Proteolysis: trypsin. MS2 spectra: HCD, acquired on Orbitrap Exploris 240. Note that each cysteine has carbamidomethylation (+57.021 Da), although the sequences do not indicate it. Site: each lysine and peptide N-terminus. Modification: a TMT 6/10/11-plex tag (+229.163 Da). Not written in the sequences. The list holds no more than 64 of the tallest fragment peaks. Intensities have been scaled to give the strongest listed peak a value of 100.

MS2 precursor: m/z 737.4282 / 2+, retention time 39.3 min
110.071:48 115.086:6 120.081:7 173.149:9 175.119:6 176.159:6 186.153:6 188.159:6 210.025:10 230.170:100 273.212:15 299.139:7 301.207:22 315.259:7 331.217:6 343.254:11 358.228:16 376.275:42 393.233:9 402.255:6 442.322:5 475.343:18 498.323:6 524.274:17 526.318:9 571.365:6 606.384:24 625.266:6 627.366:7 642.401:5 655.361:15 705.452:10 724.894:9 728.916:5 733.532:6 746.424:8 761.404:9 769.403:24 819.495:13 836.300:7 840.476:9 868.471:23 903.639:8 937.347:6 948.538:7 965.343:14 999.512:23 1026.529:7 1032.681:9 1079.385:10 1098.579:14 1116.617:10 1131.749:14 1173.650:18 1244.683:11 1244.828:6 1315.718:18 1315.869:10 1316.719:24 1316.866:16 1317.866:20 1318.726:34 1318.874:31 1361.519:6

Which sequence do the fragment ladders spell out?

The neutral mass of the precursor (m/z 737.4282, 2+) is 1472.842 Da.

y ladder as read from the C-terminus, with water plus a proton (19.018) as the base:
y1 376.275: +357.257 = K(+229.16)
y2 475.343: +99.068 = V
y3 606.384: +131.041 = M
y4 705.452: +99.068 = V
y5 819.495: +114.043 = N
y6 948.538: +129.043 = E
y8 1116.617: +168.079 = possibly A + P (order not shown)
y9 1173.650: +57.033 = G
Gap from the last y ion to MH+: 300.20 = A with the terminal +229.16

b ladder from the N-terminus, baseline proton = 1.007:
b1 301.207: +300.200 = A with the terminal +229.16
b2 358.228: +57.021 = G
b4 526.318: +168.090 = possibly A + P (order not shown)
b5 655.361: +129.043 = E
b6 769.403: +114.042 = N
b7 868.471: +99.068 = V
b8 999.512: +131.041 = M
b9 1098.579: +99.067 = V
Interval from the last b ion to the full peptide (MH+ less H2O): 357.26 = K(+229.16)

Result: AG<gap 168.090>ENVMVK, incomplete where a mass is shown.

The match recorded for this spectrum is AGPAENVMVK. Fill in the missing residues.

168.090: PA, 168.090 by calculation
Peptide mass: 1472.843 Da (calculated).

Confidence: 0.99
Matched peaks:
| m/z | ion |
|---|---|
| 230.170 | tag ion |
| 273.212 | a(1) |
| 301.207 | b(1) |
| 358.228 | b(2) |
| 376.275 | y(1) |
| 475.343 | y(2) |
| 498.323 | a(4) |
| 526.318 | b(4) |
| 606.384 | y(3) |
| 627.366 | a(5) |
| 655.361 | b(5) |
| 705.452 | y(4) |
| 728.916 | prec-NH3++ |
| 769.403 | b(6) |
| 819.495 | y(5) |
| 840.476 | a(7) |
| 868.471 | b(7) |
| 948.538 | y(6) |
| 999.512 | b(8) |
| 1098.579 | b(9) |
| 1116.617 | y(8) |
| 1173.650 | y(9) |